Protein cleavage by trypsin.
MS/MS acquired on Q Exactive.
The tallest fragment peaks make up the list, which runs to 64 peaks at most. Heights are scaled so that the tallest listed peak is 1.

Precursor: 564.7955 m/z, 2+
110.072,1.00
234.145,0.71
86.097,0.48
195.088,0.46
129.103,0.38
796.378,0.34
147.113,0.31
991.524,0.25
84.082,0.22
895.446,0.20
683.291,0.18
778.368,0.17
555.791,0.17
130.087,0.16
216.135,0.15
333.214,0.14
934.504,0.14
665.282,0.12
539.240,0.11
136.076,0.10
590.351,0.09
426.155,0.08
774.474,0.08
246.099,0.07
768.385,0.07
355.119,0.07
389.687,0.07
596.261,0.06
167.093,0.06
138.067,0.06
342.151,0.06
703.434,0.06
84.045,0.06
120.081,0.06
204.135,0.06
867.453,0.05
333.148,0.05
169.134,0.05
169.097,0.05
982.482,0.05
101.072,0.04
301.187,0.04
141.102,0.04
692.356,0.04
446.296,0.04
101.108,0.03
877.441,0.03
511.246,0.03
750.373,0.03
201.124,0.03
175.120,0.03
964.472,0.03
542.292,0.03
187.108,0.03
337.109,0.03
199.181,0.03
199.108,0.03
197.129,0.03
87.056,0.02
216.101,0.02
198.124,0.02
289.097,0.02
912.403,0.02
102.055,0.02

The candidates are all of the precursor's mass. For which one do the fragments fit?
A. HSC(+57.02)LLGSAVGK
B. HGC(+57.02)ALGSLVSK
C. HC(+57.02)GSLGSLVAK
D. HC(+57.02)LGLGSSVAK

B, which is HGC(+57.02)ALGSLVSK. The counts of b and y ions that match are 4 for A, 19 for B, 5 for C and 3 for D.

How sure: confident
Labelled peaks:
- 147.113: y1
- 234.145: y2
- 333.214: y3
- 446.296: y4
- 590.351: y6
- 703.434: y7
- 774.474: y8
- 934.504: y9
- 991.524: y10
- 195.088: b2
- 355.119: b3
- 426.155: b4
- 539.240: b5
- 596.261: b6
- 683.291: b7
- 342.151: b7 2+
- 796.378: b8
- 895.446: b9
- 982.482: b10
- 129.103: y1-H2O
- 130.087: y1-NH3
- 216.135: y2-H2O
- 337.109: b3-H2O
- 665.282: b7-H2O
- 333.148: b7-H2O 2+
- 778.368: b8-H2O
- 389.687: b8-H2O 2+
- 877.441: b9-H2O
- 964.472: b10-H2O
- 167.093: a2
- 511.246: a5
- 768.385: a8
- 867.453: a9
- 555.791: parent-H2O 2+
- 169.097: VS-H2O internal
- 187.108: VS internal
- 201.124: SL internal
- 289.097: GC(+57.02)A internal
- 84.082: Imm-K-NH3
- 86.097: Imm-L/I
- 101.108: Imm-K
- 110.072: Imm-H